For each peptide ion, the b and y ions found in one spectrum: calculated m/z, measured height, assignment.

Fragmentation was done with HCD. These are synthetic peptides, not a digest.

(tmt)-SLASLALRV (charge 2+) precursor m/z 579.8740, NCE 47
118.09 1 y1
274.19 7 y2
317.20 34 b1
387.27 3 y3
430.29 26 b2
458.31 5 y4
501.32 40 b3
521.33 5 b8^2+
588.36 100 b4
658.42 5 y6
701.44 47 b5
729.46 7 y7
772.48 30 b6
842.55 5 y8

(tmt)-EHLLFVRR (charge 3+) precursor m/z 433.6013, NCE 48
175.12 69 y1
248.64 10 b2^2+
289.18 1 y4^2+
305.18 1 b3^2+
331.22 40 y2
345.72 1 y5^2+
359.21 100 b1
402.27 1 y6^2+
430.29 2 y3
496.27 59 b2
577.36 2 y4
609.36 5 b3
690.44 1 y5

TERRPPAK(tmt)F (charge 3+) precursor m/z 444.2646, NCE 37
166.09 31 y1
231.10 11 b2
272.15 21 b4^2+
346.22 14 y4^2+
387.20 11 b3
394.75 27 y5^2+
404.72 5 b7^2+
472.80 35 y6^2+
523.34 100 y2
543.30 17 b4
594.38 69 y3
691.43 63 y4
788.49 53 y5
808.44 31 b7